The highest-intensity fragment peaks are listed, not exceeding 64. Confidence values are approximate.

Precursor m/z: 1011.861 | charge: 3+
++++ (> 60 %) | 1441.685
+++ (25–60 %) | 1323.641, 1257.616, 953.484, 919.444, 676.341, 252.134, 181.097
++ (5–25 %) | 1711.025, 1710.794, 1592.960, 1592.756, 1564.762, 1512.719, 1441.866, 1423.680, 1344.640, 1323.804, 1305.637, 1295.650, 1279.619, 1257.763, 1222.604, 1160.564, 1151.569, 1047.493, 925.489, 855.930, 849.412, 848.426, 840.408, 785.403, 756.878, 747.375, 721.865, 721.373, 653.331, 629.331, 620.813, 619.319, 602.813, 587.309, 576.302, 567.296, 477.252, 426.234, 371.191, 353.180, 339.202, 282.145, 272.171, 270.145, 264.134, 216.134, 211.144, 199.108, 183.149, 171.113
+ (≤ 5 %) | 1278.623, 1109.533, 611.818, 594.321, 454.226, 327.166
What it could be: {"ITESRPTPAPTATPTAPSPLQATAGPSYPR": "90%"}
Modifications: none
Elemental formula: C133H213N37O44
Theoretical neutral mass: 3032.5567 Da
Intensity explained: 34%
Cleavages seen: 13 of 29
Protein match: Pyruvate dehydrogenase protein X component, mitochondrial (PDHX, O00330)
Neutral mass: 3032.561 Da
Peak annotations: {"252.134": "int TPA-18", "264.134": "int PSP-18", "270.145": "int TPA", "272.171": "y2", "282.145": "int PSP", "327.166": "int TAGP", "339.202": "int PLQ", "353.180": "int APSP", "371.191": "int PTAT", "426.234": "int SPLQ", "454.226": "int PTAPS", "477.252": "b9^2", "567.296": "b11-18^2", "576.302": "b11^2", "587.309": "b5", "594.321": "int PSPLQA", "602.813": "b12-18^2", "611.818": "b12^2", "619.319": "y5", "620.813": "y12-17^2", "629.331": "y12^2", "653.331": "b13-18^2", "676.341": "y6", "721.373": "y14^2", "747.375": "y7", "785.403": "b7", "848.426": "y8", "855.930": "y17^2"}

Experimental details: Sampled organism(s): Homo sapiens. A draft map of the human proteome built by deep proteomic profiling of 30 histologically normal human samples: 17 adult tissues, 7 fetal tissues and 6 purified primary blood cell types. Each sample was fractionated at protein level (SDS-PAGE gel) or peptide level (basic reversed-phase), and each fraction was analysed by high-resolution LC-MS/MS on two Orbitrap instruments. Conditions of this sample: clinical group: histologically normal; time: adult; material: CD8+ T cells; extract: basic reversed-phase peptide fractionation; method: basic reversed-phase fractionation, LTQ Orbitrap Elite; fraction: 11. Digest: trypsin. MS/MS fragmentation: HCD.